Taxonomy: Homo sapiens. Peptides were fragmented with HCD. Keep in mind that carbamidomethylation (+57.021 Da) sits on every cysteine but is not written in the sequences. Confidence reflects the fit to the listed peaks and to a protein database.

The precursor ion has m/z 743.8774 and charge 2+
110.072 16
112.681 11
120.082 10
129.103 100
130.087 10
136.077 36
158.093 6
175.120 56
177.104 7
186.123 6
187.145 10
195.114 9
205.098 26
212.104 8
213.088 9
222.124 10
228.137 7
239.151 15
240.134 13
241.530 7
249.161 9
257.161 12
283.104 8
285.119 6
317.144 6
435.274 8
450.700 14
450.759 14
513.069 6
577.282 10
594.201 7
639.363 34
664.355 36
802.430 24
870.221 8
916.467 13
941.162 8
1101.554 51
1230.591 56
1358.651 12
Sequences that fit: {"KQEGQNYGFFLR": "very high"}
Modifications: none
Monoisotopic mass: 1485.7365 Da
Error: +2.5 ppm
Intensity explained: 53%
Source protein: Na(+)/H(+) exchange regulatory cofactor NHE-RF3 (PDZK1, Q5T2W1)
Location: 14-25
Neutral mass: 1485.740 Da
Annotation:
- y10, 1230.591
- y1, 175.120
- y9, 1101.554
- Imm-Y, 136.077
- y5, 639.363
- internal-GF, 205.098
- y6, 802.430
- b2-H2O, 239.151
- b2-NH3, 240.134
- y7, 916.467
- y11, 1358.651
- b2, 257.161
- Imm-F, 120.082
- y3, 435.274
- internal-GF-CO, 177.104
- y1-NH3, 158.093